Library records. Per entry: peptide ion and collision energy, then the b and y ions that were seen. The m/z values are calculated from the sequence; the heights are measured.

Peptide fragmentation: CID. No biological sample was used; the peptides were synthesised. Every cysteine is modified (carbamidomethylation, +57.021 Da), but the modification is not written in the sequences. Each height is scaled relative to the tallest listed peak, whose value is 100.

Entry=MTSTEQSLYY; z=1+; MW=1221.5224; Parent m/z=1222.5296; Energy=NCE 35
# m/z	height	Ion
1041.456	100	b9
878.392	46	b8
678.276	14	b6
765.308	7	b7
673.319	6	y5
550.218	4	b5
990.441	3	y8
802.362	2	y6
903.409	2	y7
421.175	1	b4
545.261	1	y4
458.229	1	y3
1091.489	1	y9
345.145	1	y2
//

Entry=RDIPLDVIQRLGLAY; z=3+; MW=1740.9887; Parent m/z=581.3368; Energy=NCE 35
# m/z	height	Ion
780.965	100	b14^2+
745.446	71	b13^2+
688.904	35	b12^2+
660.393	31	b11^2+
461.771	22	b8^2+
603.851	22	b10^2+
820.468	17	y7
253.118	15	y2
809.452	14	b7
405.229	12	b7^2+
536.308	12	y5
692.409	11	y6
182.081	11	y1
423.224	9	y4
366.202	8	y3
467.279	7	y8^2+
710.383	7	b6
525.801	4	b9^2+
933.552	3	y8
410.737	3	y7^2+
516.814	2	y9^2+
355.695	2	b6^2+
922.536	2	b8
272.135	2	b2
385.219	1	b3
595.356	1	b5
482.272	1	b4
1032.620	1	y9
298.182	1	b5^2+
241.640	1	b4^2+
735.938	1	y13^2+
1147.647	1	y10
1050.594	1	b9
630.869	1	y11^2+
193.113	1	b3^2+
//

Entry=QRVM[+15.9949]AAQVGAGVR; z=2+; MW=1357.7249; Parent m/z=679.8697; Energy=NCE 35
# m/z	height	Ion
543.280	100	b11^2+
459.267	67	y5
1184.620	66	b12
1074.572	62	y11
558.336	60	y6
757.432	53	y8
828.469	52	y9
900.472	42	b8
686.394	36	y7
285.167	35	b2
975.504	31	y10
957.493	26	b9
1028.531	25	b10
801.404	25	b7
592.814	24	b12^2+
1085.552	21	b11
537.790	15	y11^2+
402.246	15	y4
331.209	12	y3
384.235	12	b3
602.308	10	b5
531.271	9	b4
450.740	8	b8^2+
488.256	8	y10^2+
379.219	6	y8^2+
1230.674	6	y12
401.205	6	b7^2+
279.672	5	y6^2+
274.187	4	y2
//

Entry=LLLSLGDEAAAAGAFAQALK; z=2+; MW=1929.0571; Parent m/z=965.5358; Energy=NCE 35
# m/z	height	Ion
805.457	100	y8
947.531	92	y10
876.494	73	y9
1018.568	49	y11
1390.696	40	y15
1125.615	32	b12
1089.605	29	y12
677.398	26	y6
852.452	22	y18^2+
1054.578	22	b11
748.435	18	y7
912.504	15	b9
1218.648	13	y13
530.330	12	y5
1333.675	12	y14
1253.674	11	b14
983.541	11	b10
1783.959	9	b19
841.467	9	b8
1182.636	9	b13
1503.780	9	y16
459.293	8	y4
1599.838	7	b17
1471.779	7	b16
1400.742	7	b15
712.424	6	b7
795.910	6	y17^2+
1670.875	5	b18
1590.812	5	y17
597.397	5	b6
540.376	5	b5
331.234	5	y3
752.394	4	y16^2+
427.292	3	b4
695.852	2	y15^2+
340.259	1	b3
509.788	1	y11^2+
474.269	1	y10^2+
545.306	1	y12^2+
667.341	1	y14^2+
1703.896	1	y18
1816.980	1	y19
//

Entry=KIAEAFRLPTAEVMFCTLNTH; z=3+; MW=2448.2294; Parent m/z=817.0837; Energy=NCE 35
# m/z	height	Ion
1104.532	100	y19^2+
1147.587	52	b20^2+
779.427	50	b14^2+
1161.074	47	y20^2+
892.398	42	y7
713.906	41	b13^2+
1023.439	38	y8
852.961	30	b15^2+
745.330	30	y6
664.372	27	b12^2+
1040.042	22	b18^2+
1097.063	19	b19^2+
585.299	16	y5
1069.014	15	y18^2+
760.847	14	y13^2+
983.500	14	b17^2+
932.976	13	b16^2+
929.557	13	b8
1122.507	12	y9
895.440	12	y15^2+
599.851	11	b11^2+
1004.493	10	y17^2+
371.167	9	y3
660.372	8	b6
1026.609	7	b9
484.251	7	y4
626.278	6	y10^2+
1251.550	5	y10
513.303	5	b5
513.808	5	b9^2+
1127.657	5	b10
712.321	5	y12^2+
1327.737	4	b12
1322.587	3	y11
465.282	3	b8^2+
561.757	3	y9^2+
1426.805	3	b13
1198.694	3	b11
257.124	3	y2
257.155	3	b5^2+
313.223	3	b3
1423.634	3	y12
373.169	2	y6^2+
442.266	2	b4
512.223	2	y8^2+
1557.846	2	b14
408.740	2	b7^2+
564.332	2	b10^2+
242.186	2	b2
1633.771	2	y14
293.153	1	y5^2+
1520.687	1	y13
1704.914	1	b15
//

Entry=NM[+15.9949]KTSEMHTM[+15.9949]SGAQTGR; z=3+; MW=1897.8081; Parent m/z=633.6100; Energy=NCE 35
# m/z	height	Ion
612.246	100	b10^2+
819.372	31	y15^2+
755.325	31	y14^2+
596.763	19	y11^2+
704.801	9	y13^2+
707.303	7	b6
676.337	7	y7
589.305	6	y6
531.243	6	y10^2+
924.420	5	y9
262.086	5	b2
823.373	4	y8
462.714	3	y9^2+
488.205	3	b8^2+
538.729	3	b9^2+
661.285	2	y12^2+
975.402	2	b8
491.228	2	b4
838.343	1	b7
390.181	1	b3
333.188	1	y3
532.284	1	y5
862.855	1	b16^2+
578.260	1	b5
834.345	1	b15^2+
655.762	1	b11^2+
461.247	1	y4
232.140	1	y2
1061.479	1	y10
246.118	1	b4^2+
719.792	1	b13^2+
412.190	1	y8^2+
1076.450	1	b9
1192.520	1	y11
231.127	1	y4^2+
419.675	1	b7^2+
684.273	1	b12^2+
783.821	1	b14^2+
1321.562	1	y12
354.155	1	b6^2+
//

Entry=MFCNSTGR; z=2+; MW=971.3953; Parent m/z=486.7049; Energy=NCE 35
# m/z	height	Ion
694.294	100	y6
534.263	24	y5
279.116	23	b2
421.185	19	y7^2+
841.362	18	y7
439.147	16	b3
347.650	12	y6^2+
420.220	12	y4
333.188	6	y3
232.140	6	y2
553.190	5	b4
175.119	4	y1
640.222	3	b5
741.269	1	b6
798.291	1	b7
//

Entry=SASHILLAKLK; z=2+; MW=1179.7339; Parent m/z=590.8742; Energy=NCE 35
# m/z	height	Ion
685.497	100	y6
511.840	92	y9^2+
468.324	75	y8^2+
496.251	58	b5
798.581	54	y7
572.413	45	y5
793.457	42	b8
459.329	36	y4
1034.636	34	b10
517.821	33	b10^2+
383.167	28	b4
609.336	27	b6
722.420	26	b7
921.552	21	b9
260.197	17	y2
388.292	13	y3
547.358	11	y10^2+
935.640	9	y8
1022.672	8	y9
461.279	5	b9^2+
397.232	1	b8^2+
399.794	1	y7^2+
246.108	1	b3
343.252	1	y6^2+
286.710	1	y5^2+
305.171	1	b6^2+
//

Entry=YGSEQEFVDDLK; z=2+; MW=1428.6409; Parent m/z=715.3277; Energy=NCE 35
# m/z	height	Ion
736.388	100	y6
490.251	95	y4
865.430	92	y7
993.489	71	y8
589.319	60	y5
1170.459	54	b10
260.197	39	y2
940.405	37	b8
1122.531	26	y9
1209.563	26	y10
375.224	26	y3
1055.432	26	b9
694.268	24	b6
565.225	21	b5
841.336	18	b7
1266.585	18	y11
605.285	17	y10^2+
437.167	17	b4
1283.543	15	b11
308.124	10	b3
497.248	6	y8^2+
221.092	6	b2
633.796	5	y11^2+
561.769	3	y9^2+
433.219	1	y7^2+
//

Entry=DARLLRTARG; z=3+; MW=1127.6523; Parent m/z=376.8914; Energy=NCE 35
# m/z	height	Ion
393.751	100	y7^2+
404.225	65	y4
363.224	33	b6^2+
343.172	22	b3
456.257	22	b4
303.178	21	y3
569.341	16	b5
449.267	16	b8^2+
285.174	14	b5^2+
527.317	7	b9^2+
187.071	7	b2
228.632	6	b4^2+
413.748	4	b7^2+
232.140	3	y2
172.090	1	b3^2+
560.326	1	y5
116.574	1	y2^2+
152.092	1	y3^2+
202.616	1	y4^2+
673.410	1	y6
725.442	1	b6
1053.628	1	b9
826.489	1	b7
//

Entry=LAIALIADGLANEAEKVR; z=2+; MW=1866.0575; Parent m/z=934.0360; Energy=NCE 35
# m/z	height	Ion
1086.590	100	y10
916.485	78	y8
1272.654	65	y12
1201.617	41	y11
1385.738	24	y13
845.448	23	y7
785.433	22	y15^2+
482.334	22	b5
781.482	21	b8
369.250	19	b4
841.975	17	y16^2+
602.362	15	y5
838.503	15	b9
595.418	14	b6
846.980	14	b17^2+
1692.953	13	b17
1029.569	11	y9
877.494	10	y17^2+
731.405	8	y6
693.373	8	y13^2+
749.915	8	y14^2+
402.282	8	y3
1022.624	7	b11
666.455	7	b7
1498.822	7	y14
797.446	7	b16^2+
951.587	6	b10
636.831	6	y12^2+
1465.790	5	b15
531.325	4	y4
1265.710	4	b13
298.213	4	b3
1336.747	3	b14
1569.859	3	y15
1136.667	3	b12
601.312	3	y11^2+
543.799	2	y10^2+
515.288	2	y9^2+
1593.885	1	b16
274.187	1	y2
1682.944	1	y16
//

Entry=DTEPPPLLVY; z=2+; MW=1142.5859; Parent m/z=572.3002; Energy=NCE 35
# m/z	height	Ion
962.519	100	b9
182.081	47	y1
863.451	40	b8
701.423	21	y6
798.476	21	y7
750.367	16	b7
507.318	15	y4
281.150	14	y2
443.177	14	b4
346.124	12	b3
604.370	11	y5
394.234	9	y3
217.082	6	b2
637.283	3	b6
927.519	2	y8
//

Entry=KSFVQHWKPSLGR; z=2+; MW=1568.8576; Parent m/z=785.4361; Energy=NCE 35
# m/z	height	Ion
721.389	100	y12^2+
529.309	41	y5
843.484	28	y7
657.404	25	y6
980.542	23	y8
913.468	22	b7
727.389	20	b6
1041.563	20	b8
677.873	12	y11^2+
1108.601	10	y9
698.380	8	b12^2+
604.338	8	y10^2+
613.327	8	b10^2+
1395.753	6	b12
462.271	6	b4
1207.669	6	y10
569.811	6	b9^2+
345.224	4	y3
1441.770	4	y12
590.330	4	b5
432.257	3	y4
521.285	3	b8^2+
1338.732	2	b11
232.140	2	y2
490.775	2	y8^2+
1225.648	2	b10
329.206	2	y6^2+
422.245	1	y7^2+
457.238	1	b7^2+
1138.616	1	b9
1354.738	1	y11
363.203	1	b3
//